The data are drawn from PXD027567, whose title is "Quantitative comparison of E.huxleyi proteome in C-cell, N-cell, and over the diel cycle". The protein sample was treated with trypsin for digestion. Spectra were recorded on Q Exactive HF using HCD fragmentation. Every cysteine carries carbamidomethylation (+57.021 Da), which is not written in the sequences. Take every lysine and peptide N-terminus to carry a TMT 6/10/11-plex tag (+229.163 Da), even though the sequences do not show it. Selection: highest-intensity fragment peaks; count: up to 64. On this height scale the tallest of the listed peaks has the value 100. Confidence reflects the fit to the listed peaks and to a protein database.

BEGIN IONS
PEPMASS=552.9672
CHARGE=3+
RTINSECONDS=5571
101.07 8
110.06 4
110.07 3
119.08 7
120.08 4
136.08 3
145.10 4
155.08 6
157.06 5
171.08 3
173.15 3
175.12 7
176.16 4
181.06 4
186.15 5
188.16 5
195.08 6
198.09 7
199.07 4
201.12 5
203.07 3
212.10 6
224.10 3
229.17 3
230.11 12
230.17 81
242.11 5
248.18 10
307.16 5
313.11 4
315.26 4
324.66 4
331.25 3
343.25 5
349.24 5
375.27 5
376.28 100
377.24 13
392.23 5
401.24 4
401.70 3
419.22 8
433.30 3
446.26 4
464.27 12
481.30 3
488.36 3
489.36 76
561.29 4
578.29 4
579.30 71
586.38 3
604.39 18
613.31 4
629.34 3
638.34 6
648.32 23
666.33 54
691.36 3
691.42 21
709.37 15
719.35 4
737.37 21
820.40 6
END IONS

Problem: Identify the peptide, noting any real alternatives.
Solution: FSDSATQSDLK
Reliability: secure

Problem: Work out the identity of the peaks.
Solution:
376.28 y1
489.36 y2
604.39 y3
691.42 y4
377.24 b1
464.27 b2
579.30 b3
666.33 b4
737.37 b5
586.38 y3-H2O
401.24 y5-H2O 2+
446.26 b2-H2O
561.29 b3-H2O
648.32 b4-H2O
719.35 b5-H2O
820.40 b6-H2O
349.24 a1
638.34 a4
709.37 a5
203.07 SD internal
212.10 TQ-H2O internal
230.11 TQ internal
101.07 immonium Q
120.08 immonium F
230.17 intact tag

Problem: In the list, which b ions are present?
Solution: b1, b2, b3, b4 and b5.

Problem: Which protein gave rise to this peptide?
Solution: Heat shock protein 70 (EMIHUDRAFT_441734, R1DD63), residues 83 to 93; number of other genes with the same peptide: 1.

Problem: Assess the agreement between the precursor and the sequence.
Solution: Calculated m/z: 552.9663; error: +1.5 ppm.

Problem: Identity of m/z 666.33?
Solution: m/z: 666.33 | Ion: b4 | Description: the first 4 residues (FSDS), charge 1+